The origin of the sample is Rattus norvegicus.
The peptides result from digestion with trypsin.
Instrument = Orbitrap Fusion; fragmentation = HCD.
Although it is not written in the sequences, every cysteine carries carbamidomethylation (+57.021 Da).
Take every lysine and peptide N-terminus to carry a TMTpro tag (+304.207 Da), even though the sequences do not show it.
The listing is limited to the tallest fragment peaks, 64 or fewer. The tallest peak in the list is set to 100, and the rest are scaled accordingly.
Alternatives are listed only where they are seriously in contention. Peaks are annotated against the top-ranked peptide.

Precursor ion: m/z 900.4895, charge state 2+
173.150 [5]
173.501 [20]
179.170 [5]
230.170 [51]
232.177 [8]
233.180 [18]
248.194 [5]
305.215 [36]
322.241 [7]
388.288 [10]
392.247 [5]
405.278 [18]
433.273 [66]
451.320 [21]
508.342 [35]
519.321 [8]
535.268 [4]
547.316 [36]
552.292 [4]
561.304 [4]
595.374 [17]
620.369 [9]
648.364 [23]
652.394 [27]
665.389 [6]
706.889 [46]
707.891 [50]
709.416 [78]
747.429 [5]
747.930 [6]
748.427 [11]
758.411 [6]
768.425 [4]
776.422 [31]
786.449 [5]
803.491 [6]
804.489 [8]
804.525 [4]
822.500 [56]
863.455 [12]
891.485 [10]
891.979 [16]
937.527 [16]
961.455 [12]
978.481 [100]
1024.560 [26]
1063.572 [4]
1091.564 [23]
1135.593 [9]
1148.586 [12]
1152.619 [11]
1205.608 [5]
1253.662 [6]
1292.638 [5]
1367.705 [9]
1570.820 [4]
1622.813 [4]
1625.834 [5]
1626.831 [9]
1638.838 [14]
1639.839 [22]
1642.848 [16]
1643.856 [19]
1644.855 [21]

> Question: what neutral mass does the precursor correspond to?
Using (m/z − 1.00728) × 2, the mass is 1798.964 Da.

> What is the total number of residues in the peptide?
A total of 12 residues.

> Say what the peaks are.
451.320 is y1; 508.342 is y2; 595.374 is y3; 652.394 is y4; 709.416 is y5; 822.500 is y6; 937.527 is y7; 1024.560 is y8; 1152.619 is y9; 1253.662 is y10; 1367.705 is y11; 433.273 is b1; 547.316 is b2; 648.364 is b3; 776.422 is b4; 863.455 is b5; 978.481 is b6; 1091.564 is b7; 1148.586 is b8; 1205.608 is b9; 1292.638 is b10; 804.489 is y6-H2O; 1135.593 is y9-NH3; 758.411 is b4-H2O; 961.455 is b6-NH3; 405.278 is a1; 519.321 is a2; 620.369 is a3; 748.427 is a4; 1063.572 is a7; 891.485 is parent-H2O^2; 891.979 is parent-NH3^2; 305.215 is whole tag

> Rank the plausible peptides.
QNTQSDIGGSGK (firm, 99%)

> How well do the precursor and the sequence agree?
Using the theoretical m/z of 900.4908, one obtains an error of -1.4 ppm.

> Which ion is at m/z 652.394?
The m/z 652.394 peak is y4, meaning the last 4 residues (GSGK), charge 1+.